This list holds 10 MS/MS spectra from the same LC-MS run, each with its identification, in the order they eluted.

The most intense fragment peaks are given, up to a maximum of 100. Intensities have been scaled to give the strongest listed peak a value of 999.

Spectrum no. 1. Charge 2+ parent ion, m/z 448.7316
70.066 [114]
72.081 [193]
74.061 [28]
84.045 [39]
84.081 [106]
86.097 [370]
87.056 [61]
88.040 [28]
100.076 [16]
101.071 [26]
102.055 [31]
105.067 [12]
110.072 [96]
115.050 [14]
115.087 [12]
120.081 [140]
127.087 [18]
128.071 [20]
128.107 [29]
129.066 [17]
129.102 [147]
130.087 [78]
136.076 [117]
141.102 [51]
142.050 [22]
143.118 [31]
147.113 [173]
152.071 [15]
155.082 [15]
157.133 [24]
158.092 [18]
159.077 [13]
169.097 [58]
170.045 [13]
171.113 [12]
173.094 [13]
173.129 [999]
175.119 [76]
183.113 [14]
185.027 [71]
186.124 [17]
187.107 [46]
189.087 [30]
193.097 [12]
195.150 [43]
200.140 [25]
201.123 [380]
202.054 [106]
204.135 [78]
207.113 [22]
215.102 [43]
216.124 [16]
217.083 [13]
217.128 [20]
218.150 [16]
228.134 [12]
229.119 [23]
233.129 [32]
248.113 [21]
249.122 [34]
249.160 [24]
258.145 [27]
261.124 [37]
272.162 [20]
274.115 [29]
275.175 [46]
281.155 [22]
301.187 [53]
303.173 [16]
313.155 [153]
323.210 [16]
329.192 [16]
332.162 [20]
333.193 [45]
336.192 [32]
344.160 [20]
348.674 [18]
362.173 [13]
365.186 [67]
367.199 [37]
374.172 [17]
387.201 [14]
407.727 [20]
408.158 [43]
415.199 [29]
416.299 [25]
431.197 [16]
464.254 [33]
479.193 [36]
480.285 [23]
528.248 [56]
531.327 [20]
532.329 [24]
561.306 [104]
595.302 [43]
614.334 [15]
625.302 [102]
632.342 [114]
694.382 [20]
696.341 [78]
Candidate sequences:
1. SIAPYM[Oxidation]AK [confident]
Fragment annotation: 173.129: a2 | 201.123: b2 | 86.097: Imm-L/I | 147.113: y1 | 313.155: y5^2 | 129.102: y1-H2O | 136.076: Imm-Y | 632.342: y6-CH4SO | 70.066: Imm-P | 84.081: Imm-K-NH3 | 561.306: y5-CH4SO | 625.302: y5 | 696.341: y6 | 130.087: y1-NH3 | 365.186: y3 | 169.097: AP internal | 528.248: y4 | 301.187: y3-CH4SO | 141.102: AP-CO internal | 408.158: PYM[Oxidation] internal | 261.124: PY internal | 479.193: APYM[Oxidation] internal | 464.254: y4-CH4SO | 233.129: PY-CO internal | 200.140: y2-H2O | 281.155: y5-CH4SO^2 | 332.162: APY internal | 272.162: b3 | 348.674: y6^2 | 218.150: y2 | 183.113: b2-H2O

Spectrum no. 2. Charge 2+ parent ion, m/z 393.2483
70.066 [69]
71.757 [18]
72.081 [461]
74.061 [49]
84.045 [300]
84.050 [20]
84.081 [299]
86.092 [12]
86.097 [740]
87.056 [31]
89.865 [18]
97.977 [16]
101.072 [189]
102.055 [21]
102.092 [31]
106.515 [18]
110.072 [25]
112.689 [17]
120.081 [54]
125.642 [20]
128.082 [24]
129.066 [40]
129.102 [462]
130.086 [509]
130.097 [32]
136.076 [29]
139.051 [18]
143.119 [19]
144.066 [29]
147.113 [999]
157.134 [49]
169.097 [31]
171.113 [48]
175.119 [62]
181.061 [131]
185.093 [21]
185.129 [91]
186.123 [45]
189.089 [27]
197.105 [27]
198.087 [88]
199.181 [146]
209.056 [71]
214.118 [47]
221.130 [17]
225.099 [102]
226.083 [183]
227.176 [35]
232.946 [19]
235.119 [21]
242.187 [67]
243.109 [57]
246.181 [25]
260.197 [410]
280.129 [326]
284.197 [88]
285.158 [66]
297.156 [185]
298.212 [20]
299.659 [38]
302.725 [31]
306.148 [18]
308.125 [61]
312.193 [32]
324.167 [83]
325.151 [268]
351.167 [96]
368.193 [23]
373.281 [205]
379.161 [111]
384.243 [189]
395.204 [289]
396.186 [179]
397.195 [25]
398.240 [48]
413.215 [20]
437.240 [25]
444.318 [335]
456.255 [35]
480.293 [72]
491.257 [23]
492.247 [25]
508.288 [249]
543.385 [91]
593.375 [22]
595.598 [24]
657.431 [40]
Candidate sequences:
1. QNVALIK [confident]
Fragment annotation: 147.113: y1 | 86.097: Imm-L/I | 130.086: y1-NH3 | 129.102: y1-H2O | 72.081: Imm-V | 260.197: y2 | 444.318: y4 | 84.045: Imm-Q-NH3 | 84.081: Imm-K-NH3 | 395.204: b4-H2O | 325.151: b3-NH3 | 508.288: b5-H2O | 373.281: y3 | 101.072: a1 | 384.243: parent-H2O^2 | 226.083: b2-NH3 | 396.186: b4-NH3 | 199.181: LI-CO internal | 225.099: b2-H2O | 543.385: y5 | 185.129: AL internal | 284.197: VAL internal | 324.167: b3-H2O | 242.187: y2-H2O | 285.158: NVA internal | 243.109: b2 | 157.134: AL-CO internal | 398.240: NVAL internal | 171.113: VA internal | 214.118: NV internal | 186.123: NV-CO internal | 657.431: y6 | 227.176: LI internal | 87.056: Imm-N | 298.212: ALI internal | 413.215: b4 | 143.119: VA-CO internal

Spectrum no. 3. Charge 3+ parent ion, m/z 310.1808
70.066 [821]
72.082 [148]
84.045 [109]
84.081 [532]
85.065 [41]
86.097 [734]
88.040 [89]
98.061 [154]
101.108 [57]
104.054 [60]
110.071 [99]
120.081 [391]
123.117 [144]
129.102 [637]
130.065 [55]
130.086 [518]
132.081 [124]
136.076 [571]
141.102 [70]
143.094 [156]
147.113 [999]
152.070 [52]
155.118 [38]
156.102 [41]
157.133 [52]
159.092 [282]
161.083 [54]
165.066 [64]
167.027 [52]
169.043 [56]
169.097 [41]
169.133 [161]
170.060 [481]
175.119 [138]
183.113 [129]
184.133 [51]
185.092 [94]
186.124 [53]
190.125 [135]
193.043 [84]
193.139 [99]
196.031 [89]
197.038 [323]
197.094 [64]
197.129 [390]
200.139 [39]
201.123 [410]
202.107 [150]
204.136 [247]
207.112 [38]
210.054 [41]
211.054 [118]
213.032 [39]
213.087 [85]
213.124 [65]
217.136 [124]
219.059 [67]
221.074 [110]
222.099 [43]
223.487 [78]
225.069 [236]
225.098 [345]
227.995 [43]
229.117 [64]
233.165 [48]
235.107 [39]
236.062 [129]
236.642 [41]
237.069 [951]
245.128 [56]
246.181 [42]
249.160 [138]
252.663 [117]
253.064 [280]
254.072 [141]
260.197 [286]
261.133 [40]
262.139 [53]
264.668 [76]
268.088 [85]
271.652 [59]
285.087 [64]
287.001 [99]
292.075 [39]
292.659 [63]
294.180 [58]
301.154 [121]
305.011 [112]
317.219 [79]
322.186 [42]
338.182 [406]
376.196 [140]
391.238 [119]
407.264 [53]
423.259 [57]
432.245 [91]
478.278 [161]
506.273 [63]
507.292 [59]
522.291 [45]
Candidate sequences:
1. SHLPAYLK [confident]
Fragment annotation: 147.113: y1 | 70.066: Imm-P | 86.097: Imm-L/I | 129.102: y1-H2O | 136.076: Imm-Y | 84.081: Imm-K-NH3 | 130.086: y1-NH3 | 338.182: b3 | 225.098: b2 | 260.197: y2 | 478.278: a5 | 110.071: Imm-H | 506.273: b5 | 423.259: y3 | 101.108: Imm-K

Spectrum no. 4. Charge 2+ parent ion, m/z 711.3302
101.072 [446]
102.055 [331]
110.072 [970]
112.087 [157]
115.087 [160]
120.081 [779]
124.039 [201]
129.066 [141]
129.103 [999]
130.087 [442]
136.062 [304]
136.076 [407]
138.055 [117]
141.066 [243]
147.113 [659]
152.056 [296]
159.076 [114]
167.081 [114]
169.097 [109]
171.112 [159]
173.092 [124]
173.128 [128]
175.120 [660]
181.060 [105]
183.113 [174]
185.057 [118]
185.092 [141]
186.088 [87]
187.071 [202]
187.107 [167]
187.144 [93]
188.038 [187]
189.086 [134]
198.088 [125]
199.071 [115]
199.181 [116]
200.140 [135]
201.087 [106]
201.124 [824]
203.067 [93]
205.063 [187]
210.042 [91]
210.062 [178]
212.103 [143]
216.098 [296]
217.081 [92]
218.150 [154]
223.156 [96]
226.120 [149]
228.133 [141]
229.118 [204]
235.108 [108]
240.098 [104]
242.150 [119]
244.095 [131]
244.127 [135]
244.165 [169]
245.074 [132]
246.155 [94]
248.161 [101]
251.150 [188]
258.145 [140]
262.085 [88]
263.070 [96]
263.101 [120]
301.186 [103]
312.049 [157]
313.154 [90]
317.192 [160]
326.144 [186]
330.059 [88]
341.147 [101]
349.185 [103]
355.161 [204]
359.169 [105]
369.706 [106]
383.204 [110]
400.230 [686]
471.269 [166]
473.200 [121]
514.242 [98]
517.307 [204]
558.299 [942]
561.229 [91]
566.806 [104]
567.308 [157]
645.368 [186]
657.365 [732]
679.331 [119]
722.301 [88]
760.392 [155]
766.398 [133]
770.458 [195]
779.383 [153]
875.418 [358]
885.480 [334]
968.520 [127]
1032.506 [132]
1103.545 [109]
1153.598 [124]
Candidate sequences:
1. GM[Oxidation]GGAM[Oxidation]DLVSAPGAR [confident]
Fragment annotation: 558.299: y6 | 657.365: y7 | 400.230: y4 | 175.120: y1 | 885.480: y9 | 141.066: b2-CH4SO | 770.458: y8 | 205.063: b2 | 326.144: b5-CH4SO | 471.269: y5 | 112.087: Imm-R-NH3 | 226.120: APG internal | 258.145: VSA internal | 1032.506: y10 | 968.520: y10-CH4SO | 198.088: b3-CH4SO | 1153.598: y13-CH4SO | 679.331: parent-CH4SO^2 | 383.204: y4-NH3 | 1103.545: y11 | 246.155: y2 | 262.085: b3 | 186.088: GGA internal

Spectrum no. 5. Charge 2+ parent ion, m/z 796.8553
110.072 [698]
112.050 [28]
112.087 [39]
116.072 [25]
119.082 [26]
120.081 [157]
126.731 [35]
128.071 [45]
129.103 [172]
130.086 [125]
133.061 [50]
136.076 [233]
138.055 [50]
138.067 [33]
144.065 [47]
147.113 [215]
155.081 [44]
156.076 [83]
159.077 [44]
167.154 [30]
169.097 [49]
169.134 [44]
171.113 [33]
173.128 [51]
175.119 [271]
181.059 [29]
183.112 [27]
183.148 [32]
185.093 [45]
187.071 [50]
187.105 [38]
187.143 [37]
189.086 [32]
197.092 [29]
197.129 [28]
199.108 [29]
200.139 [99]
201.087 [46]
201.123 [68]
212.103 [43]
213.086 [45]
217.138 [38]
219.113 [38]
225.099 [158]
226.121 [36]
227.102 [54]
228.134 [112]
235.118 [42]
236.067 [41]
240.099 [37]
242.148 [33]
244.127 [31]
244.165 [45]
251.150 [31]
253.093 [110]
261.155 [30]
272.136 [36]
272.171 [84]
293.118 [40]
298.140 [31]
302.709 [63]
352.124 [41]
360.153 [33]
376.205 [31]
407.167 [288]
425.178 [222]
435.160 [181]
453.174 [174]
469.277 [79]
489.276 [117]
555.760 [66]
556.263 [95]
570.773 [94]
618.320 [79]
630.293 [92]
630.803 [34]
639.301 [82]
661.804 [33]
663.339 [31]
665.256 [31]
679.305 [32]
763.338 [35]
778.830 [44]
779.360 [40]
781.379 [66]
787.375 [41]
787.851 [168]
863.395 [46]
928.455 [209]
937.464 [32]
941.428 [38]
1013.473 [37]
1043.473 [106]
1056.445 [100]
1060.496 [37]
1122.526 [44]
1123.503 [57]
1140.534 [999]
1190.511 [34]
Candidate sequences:
1. EADHPDFYESLNR [confident]
Fragment annotation: 1140.534: y9 | 110.072: Imm-H | 175.119: y1 | 136.076: Imm-Y | 425.178: a4 | 928.455: y7 | 435.160: b4-H2O | 453.174: b4 | 787.851: parent-H2O^2 | 225.099: DH-CO internal | 120.081: Imm-F | 489.276: y4 | 228.134: LN internal | 253.093: DH internal | 1043.473: y8 | 200.139: LN-CO internal | 570.773: y9^2 | 630.293: y10-H2O^2 | 639.301: y10^2 | 618.320: y5 | 201.123: SL internal | 781.379: y6 | 1123.503: y9-NH3 | 173.128: SL-CO internal | 187.071: AD internal | 201.087: b2 | 213.086: PD internal | 185.093: PD-CO internal | 1122.526: y9-H2O | 159.077: AD-CO internal | 235.118: HP internal | 112.087: Imm-R-NH3 | 272.136: y2-NH3 | 360.153: PDF internal | 665.256: b6 | 183.112: SL-H2O internal

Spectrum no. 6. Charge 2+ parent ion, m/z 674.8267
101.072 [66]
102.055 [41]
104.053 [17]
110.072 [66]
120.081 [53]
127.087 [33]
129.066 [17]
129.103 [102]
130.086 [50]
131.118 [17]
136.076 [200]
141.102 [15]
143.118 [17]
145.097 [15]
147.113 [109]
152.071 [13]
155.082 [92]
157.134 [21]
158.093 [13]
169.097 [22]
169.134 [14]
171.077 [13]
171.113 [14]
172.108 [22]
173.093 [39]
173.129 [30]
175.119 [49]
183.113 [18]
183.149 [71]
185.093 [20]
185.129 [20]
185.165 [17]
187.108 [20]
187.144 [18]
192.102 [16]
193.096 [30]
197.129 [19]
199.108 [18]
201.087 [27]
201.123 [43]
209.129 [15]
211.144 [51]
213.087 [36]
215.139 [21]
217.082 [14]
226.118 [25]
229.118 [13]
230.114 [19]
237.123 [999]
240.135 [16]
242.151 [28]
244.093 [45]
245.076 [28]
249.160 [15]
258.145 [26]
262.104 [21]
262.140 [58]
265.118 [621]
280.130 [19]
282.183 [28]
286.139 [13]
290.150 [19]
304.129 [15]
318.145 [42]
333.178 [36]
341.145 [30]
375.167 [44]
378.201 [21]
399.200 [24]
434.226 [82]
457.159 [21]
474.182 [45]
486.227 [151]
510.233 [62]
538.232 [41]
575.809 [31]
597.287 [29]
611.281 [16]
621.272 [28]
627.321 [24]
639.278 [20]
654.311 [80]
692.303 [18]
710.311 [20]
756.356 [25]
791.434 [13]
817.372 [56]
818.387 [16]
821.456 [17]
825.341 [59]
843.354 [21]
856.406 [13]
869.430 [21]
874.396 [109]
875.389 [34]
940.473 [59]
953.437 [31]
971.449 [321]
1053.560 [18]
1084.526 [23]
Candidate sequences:
1. TYLPGYGYTADK [confident]
Fragment annotation: 237.123: a2 | 265.118: b2 | 971.449: y9 | 136.076: Imm-Y | 486.227: y9^2 | 874.396: y8 | 147.113: y1 | 129.103: y1-H2O | 155.082: PG internal | 434.226: y4 | 654.311: y6 | 183.149: LP-CO internal | 262.140: y2 | 817.372: y7 | 211.144: LP internal | 130.086: y1-NH3 | 375.167: PGYG internal | 318.145: PGY internal | 538.232: PGYGY internal | 173.093: TA internal | 333.178: y3 | 127.087: PG-CO internal | 953.437: y9-H2O | 597.287: y5 | 1084.526: y10 | 378.201: b3 | 639.278: PGYGYT internal | 145.097: TA-CO internal

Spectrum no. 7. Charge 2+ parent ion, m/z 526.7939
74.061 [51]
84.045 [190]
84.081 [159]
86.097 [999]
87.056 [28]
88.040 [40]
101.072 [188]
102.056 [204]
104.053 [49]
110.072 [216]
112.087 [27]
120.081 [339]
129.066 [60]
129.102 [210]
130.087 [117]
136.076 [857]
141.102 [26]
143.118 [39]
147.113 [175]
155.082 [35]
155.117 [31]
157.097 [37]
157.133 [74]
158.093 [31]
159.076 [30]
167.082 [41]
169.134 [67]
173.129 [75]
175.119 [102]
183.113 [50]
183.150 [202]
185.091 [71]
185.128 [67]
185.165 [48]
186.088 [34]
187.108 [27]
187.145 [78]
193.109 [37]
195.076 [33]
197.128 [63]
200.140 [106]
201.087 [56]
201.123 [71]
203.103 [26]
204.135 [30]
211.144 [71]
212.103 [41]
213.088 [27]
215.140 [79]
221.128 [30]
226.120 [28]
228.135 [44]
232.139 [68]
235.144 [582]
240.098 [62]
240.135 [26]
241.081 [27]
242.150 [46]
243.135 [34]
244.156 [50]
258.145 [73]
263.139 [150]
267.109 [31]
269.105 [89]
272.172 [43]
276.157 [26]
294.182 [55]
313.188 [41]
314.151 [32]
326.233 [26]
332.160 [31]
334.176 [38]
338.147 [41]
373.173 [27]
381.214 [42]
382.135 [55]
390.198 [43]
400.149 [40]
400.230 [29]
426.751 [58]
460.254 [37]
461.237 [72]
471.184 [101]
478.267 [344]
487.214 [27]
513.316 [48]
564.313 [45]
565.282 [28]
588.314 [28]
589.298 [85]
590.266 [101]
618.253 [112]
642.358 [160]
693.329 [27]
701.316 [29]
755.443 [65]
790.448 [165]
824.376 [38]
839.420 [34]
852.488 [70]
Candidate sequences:
1. YVALQPSFK [confident]
Fragment annotation: 86.097: Imm-L/I | 136.076: Imm-Y | 235.144: a2 | 478.267: y4 | 120.081: Imm-F | 129.102: y1-H2O | 84.045: Imm-Q-NH3 | 101.072: Imm-Q | 147.113: y1 | 790.448: y7 | 84.081: Imm-K-NH3 | 263.139: b2 | 130.087: y1-NH3 | 589.298: y5-NH3 | 157.133: AL-CO internal | 461.237: y4-NH3 | 185.091: PS internal | 185.128: AL internal | 294.182: y2 | 242.150: LQ internal | 381.214: y3 | 167.082: PS-H2O internal | 313.188: ALQ internal | 334.176: b3 | 157.097: PS-CO internal | 460.254: y4-H2O | 314.151: PSF-H2O internal | 332.160: PSF internal | 588.314: y5-H2O | 226.120: QP internal

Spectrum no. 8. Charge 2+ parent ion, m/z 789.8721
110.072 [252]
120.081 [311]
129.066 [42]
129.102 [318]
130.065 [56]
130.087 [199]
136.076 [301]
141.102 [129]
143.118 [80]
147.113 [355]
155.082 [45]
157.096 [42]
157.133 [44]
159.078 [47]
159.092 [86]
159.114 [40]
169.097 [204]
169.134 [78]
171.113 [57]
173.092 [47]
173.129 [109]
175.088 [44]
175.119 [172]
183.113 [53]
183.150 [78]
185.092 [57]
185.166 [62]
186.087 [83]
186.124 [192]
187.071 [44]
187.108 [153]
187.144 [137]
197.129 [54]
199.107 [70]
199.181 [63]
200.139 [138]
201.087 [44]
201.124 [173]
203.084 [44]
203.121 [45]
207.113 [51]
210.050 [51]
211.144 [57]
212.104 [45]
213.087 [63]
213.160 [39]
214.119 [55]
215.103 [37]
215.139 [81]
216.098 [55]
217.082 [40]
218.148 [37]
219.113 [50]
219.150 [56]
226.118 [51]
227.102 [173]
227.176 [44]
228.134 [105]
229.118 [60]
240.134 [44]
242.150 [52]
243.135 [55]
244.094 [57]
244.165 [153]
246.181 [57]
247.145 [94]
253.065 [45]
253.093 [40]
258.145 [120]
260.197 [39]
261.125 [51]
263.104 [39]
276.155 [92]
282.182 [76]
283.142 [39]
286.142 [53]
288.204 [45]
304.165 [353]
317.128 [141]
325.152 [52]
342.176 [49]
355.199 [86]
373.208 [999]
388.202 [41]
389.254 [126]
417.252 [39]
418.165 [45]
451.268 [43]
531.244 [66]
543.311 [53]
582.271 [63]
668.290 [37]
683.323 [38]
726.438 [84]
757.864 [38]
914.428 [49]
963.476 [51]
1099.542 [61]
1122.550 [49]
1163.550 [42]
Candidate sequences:
1. MANVHDFVM[Oxidation]ELEK [confident]
Fragment annotation: 147.113: y1 | 129.102: y1-H2O | 120.081: Imm-F | 110.072: Imm-H | 130.087: y1-NH3 | 317.128: b3 | 258.145: y2-H2O | 276.155: y2 | 582.271: y9^2 | 1099.542: y9-CH4SO | 914.428: b8 | 175.088: a2 | 203.084: b2 | 1163.550: y9 | 668.290: b6

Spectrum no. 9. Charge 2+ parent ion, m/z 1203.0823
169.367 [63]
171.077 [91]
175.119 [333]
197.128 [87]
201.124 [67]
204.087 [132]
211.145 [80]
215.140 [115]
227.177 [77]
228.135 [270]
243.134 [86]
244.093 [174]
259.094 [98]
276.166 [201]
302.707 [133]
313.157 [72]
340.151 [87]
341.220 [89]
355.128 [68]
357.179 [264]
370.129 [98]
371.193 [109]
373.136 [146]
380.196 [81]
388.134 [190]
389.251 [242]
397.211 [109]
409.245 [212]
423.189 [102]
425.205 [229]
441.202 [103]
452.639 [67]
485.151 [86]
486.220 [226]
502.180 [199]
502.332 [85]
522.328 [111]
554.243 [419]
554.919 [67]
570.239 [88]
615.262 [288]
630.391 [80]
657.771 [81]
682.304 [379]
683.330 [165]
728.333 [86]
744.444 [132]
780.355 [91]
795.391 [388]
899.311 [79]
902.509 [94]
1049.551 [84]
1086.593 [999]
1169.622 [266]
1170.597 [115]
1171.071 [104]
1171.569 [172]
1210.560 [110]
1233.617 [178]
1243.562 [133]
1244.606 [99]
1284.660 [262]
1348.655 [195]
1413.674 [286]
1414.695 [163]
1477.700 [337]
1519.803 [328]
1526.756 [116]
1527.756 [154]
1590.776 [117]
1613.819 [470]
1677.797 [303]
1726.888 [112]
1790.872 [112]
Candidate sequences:
1. LNEEEISLEDM[Oxidation]PSSANQILTR [confident]
Fragment annotation: 1086.593: y10 | 1613.819: y15-CH4SO | 1477.700: y13 | 175.119: y1 | 1677.797: y15 | 615.262: b5 | 228.135: b2 | 1169.622: y11-CH4SO | 357.179: b3 | 1284.660: y12-CH4SO | 389.251: y3 | 486.220: b4 | 276.166: y2 | 502.180: NEEE internal | 1348.655: y12 | 388.134: EEE internal | 1233.617: y11 | 373.136: NEE internal | 744.444: y6 | 1590.776: y14 | 1790.872: y16 | 902.509: y8 | 340.151: b3-NH3 | 728.333: b6 | 502.332: y4 | 630.391: y5 | 355.128: NEE-H2O internal

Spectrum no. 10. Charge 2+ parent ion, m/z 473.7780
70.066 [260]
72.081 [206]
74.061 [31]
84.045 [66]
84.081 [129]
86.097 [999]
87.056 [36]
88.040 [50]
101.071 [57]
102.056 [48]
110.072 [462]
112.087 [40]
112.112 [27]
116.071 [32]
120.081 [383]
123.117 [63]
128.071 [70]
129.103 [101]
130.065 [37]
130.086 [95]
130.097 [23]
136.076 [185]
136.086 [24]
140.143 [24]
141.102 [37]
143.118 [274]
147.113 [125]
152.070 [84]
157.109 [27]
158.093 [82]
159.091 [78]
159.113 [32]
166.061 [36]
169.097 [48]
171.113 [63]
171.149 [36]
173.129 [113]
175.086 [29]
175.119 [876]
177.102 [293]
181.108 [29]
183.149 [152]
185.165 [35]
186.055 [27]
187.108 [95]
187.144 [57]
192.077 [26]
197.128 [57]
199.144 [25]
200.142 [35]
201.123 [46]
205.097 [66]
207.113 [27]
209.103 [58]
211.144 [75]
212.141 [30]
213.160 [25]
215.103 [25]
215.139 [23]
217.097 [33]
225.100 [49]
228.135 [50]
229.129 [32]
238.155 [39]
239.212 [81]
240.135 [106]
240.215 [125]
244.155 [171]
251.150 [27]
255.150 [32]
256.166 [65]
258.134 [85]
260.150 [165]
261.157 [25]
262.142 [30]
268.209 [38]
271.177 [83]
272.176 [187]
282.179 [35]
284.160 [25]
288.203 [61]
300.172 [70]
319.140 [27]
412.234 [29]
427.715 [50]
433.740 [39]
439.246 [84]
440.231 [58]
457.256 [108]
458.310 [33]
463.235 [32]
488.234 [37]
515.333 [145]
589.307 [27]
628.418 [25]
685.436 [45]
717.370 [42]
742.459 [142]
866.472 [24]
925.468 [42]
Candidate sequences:
1. GFGGIGGLLR [probable]
2. GFGGIGGILR [unlikely]
Fragment annotation for the leading candidate: 86.097: Imm-L/I | 175.119: y1 | 120.081: Imm-F | 177.102: a2 | 515.333: y5 | 742.459: y8 | 271.177: y2-NH3 | 158.093: y1-NH3 | 205.097: b2 | 288.203: y2 | 228.135: GGI internal | 685.436: y7 | 112.087: Imm-R-NH3 | 458.310: y4 | 157.109: y1-H2O | 319.140: b4 | 628.418: y6

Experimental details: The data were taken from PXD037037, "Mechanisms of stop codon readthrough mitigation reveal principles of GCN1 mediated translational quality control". Organisms in this study: Caenorhabditis elegans and Homo sapiens. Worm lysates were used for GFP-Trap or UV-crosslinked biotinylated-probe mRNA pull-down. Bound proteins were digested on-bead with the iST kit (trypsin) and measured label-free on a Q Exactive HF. Proteolytic enzyme: trypsin. For these measurements the instrument was Q Exactive HF and fragmentation was done by HCD.